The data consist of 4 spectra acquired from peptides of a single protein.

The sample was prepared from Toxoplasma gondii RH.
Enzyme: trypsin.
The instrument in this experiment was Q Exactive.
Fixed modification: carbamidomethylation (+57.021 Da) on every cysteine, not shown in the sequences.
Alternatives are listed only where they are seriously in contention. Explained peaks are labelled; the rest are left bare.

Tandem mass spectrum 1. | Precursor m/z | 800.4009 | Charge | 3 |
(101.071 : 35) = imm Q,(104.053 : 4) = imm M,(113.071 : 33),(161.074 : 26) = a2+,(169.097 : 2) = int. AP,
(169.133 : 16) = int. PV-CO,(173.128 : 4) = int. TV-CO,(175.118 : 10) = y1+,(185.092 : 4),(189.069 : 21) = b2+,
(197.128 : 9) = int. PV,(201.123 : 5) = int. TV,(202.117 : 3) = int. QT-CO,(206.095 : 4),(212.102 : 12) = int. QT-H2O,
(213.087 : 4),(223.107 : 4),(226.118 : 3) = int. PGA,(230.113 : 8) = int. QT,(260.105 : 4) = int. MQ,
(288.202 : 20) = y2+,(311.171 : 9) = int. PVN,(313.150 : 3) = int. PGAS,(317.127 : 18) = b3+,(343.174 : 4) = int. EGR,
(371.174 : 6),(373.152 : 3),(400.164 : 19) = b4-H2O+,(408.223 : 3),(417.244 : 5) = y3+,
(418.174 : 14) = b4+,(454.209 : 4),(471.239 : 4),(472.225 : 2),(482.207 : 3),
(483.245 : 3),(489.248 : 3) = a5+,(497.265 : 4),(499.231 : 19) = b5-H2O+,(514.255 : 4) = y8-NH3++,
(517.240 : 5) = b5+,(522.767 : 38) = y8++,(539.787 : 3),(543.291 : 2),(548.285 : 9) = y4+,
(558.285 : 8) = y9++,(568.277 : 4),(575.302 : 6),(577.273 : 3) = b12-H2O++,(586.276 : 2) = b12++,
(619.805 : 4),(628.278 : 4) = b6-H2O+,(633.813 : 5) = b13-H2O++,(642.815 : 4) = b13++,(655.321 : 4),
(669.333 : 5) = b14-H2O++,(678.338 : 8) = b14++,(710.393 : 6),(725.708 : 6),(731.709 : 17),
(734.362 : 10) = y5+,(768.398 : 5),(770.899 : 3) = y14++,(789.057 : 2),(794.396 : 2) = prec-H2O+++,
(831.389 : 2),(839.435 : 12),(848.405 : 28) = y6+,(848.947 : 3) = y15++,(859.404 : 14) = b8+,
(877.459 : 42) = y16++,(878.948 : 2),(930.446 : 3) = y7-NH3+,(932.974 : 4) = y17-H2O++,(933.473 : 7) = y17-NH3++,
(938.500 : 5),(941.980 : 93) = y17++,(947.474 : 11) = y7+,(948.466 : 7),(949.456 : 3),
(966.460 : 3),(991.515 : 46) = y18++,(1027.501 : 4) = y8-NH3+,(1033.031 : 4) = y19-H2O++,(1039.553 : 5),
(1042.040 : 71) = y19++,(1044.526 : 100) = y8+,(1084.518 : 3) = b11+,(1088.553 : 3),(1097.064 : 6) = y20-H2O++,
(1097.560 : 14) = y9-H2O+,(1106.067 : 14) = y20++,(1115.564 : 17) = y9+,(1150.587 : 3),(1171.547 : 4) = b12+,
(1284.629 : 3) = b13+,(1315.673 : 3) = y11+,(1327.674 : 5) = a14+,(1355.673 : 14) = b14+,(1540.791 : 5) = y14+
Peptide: GMQTVEGRPGASLAPVNWMEIR
Est. probability: 99%

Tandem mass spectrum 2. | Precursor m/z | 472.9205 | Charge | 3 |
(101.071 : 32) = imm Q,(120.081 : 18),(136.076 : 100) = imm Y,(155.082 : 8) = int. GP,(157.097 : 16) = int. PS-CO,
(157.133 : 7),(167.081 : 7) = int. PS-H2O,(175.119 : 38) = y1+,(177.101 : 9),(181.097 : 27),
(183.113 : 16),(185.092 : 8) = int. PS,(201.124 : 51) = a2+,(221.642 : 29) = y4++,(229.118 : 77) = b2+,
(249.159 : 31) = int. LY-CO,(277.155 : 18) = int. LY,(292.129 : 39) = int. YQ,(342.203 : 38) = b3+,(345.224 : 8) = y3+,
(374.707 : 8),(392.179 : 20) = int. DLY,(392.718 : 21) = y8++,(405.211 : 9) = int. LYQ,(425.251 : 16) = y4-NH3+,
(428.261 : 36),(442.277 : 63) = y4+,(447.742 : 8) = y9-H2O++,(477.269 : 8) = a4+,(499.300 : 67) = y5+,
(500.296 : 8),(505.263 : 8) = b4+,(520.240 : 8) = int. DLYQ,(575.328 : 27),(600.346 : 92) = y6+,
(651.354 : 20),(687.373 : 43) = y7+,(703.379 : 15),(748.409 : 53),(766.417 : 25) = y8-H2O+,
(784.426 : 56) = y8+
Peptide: IDLYQPSTGPGIR
Est. probability: 99%

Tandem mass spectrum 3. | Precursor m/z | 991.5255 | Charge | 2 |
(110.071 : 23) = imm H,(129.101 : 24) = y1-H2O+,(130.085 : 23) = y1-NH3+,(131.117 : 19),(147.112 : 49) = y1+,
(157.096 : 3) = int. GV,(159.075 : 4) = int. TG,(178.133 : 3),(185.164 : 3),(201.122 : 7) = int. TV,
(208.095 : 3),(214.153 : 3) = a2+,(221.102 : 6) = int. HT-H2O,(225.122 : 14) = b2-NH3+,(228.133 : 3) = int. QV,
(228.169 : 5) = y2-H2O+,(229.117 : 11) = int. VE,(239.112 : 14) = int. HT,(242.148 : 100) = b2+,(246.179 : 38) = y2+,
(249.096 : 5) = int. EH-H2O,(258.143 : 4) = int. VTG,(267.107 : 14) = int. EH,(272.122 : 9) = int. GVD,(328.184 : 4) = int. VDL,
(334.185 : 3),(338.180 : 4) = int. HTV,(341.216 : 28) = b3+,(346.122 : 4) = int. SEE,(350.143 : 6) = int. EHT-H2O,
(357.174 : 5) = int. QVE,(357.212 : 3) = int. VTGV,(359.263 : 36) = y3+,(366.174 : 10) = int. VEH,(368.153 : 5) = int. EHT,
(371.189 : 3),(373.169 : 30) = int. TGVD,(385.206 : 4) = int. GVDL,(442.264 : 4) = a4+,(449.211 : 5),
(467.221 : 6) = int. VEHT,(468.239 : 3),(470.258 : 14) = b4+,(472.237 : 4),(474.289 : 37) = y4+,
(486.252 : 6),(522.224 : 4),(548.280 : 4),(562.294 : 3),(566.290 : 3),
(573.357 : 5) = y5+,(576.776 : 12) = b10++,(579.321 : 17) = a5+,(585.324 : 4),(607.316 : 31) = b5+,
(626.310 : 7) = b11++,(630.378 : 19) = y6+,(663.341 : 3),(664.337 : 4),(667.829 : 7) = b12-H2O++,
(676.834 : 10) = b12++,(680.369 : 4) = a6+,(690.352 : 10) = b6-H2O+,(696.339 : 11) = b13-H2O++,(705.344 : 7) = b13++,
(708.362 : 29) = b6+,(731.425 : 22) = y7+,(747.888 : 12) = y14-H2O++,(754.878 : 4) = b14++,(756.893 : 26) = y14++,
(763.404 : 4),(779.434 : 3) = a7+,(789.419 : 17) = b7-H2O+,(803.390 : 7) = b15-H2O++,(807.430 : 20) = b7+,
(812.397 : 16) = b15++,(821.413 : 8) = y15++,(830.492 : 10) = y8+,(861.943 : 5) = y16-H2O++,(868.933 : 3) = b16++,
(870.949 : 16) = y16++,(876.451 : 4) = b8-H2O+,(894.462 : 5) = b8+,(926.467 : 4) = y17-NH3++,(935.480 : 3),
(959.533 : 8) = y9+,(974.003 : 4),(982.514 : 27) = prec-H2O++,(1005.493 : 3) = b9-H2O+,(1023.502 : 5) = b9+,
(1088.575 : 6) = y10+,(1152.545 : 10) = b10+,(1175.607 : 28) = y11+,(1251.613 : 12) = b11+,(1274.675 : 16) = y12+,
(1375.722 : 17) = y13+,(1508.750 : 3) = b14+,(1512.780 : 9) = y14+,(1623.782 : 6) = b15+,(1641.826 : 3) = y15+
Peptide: LQVEHTVSEEVTGVDLVK
Est. probability: 99%

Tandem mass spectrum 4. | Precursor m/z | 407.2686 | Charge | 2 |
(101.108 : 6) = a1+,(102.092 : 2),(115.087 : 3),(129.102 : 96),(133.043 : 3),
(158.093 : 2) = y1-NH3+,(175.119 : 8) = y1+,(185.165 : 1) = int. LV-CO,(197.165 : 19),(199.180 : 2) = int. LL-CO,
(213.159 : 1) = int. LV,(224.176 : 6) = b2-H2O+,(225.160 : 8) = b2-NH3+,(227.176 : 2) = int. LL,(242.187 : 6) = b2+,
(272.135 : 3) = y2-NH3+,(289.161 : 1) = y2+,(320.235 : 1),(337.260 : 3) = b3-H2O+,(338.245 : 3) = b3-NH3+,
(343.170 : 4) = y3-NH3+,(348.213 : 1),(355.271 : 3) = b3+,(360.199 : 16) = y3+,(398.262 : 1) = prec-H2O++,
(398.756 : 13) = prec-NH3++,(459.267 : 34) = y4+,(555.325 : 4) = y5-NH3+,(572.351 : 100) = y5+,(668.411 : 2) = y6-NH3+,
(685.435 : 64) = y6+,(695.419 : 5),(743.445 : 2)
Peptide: KLLVANR
Est. probability: 99%

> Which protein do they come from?
pyruvate carboxylase (BN1205_032410, V4YQK1).

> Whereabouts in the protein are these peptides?
KLLVANR (212-218), LQVEHTVSEEVTGVDLVK (501-518), IDLYQPSTGPGIR (577-589), GMQTVEGRPGASLAPVNWMEIR (1184-1205).

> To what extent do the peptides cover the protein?
That is 60 of 1391 residues, so 4%.